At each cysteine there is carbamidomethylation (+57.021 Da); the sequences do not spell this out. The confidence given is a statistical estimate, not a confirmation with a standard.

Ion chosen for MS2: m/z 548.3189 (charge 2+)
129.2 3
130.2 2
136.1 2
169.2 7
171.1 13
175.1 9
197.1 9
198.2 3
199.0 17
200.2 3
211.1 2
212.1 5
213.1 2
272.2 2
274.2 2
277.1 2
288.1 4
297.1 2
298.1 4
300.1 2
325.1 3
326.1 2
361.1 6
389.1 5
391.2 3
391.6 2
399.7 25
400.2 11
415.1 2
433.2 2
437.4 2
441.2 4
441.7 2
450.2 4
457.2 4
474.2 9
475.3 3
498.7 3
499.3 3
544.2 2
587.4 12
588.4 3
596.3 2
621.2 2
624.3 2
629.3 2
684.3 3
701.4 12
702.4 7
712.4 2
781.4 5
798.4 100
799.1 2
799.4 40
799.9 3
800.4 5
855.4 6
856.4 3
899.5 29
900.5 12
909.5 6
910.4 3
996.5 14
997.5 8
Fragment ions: 175.1 is y1 +R, 288.1 is y2 +L, 474.2 is y3 +W, 587.4 is y4 +I, 701.4 is y5 +N, 798.4 is y6 +P, 399.7 is y6 2+, 899.5 is y7 +T, 450.2 is y7 2+, 996.5 is y8 +P, 197.1 is b2 +VP, 298.1 is b3 +T, 457.2 is y3-NH3, 684.3 is y5-NH3, 781.4 is y6-NH3, 169.2 is a2, 475.3 is y3 M+1, 588.4 is y4 M+1, 702.4 is y5 M+1, 900.5 is y7 M+1, 997.5 is y8 M+1
Possible peptides:
#1 VPTPNIWLR (prob. 99%)
PTMs: none; Precursor error: -0.4 ppm; Bonds covered: 8 of 8; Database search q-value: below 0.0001; Source protein: NAD(P)H-quinone oxidoreductase subunit O (ndhO, Q117D1); Protein positions: 56-64; Organism: Trichodesmium erythraeum; Measured neutral mass: 1094.623 Da; Stretches of unproven order: none

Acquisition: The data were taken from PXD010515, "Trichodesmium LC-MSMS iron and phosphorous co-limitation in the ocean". The sample material stems from Trichodesmium erythraeum IMS101. Sample conditions: strain: IMS101. Enzyme: trypsin. Measurements were performed with Orbitrap Fusion as the instrument. The fragment scans are low resolution (about ±0.5 m/z).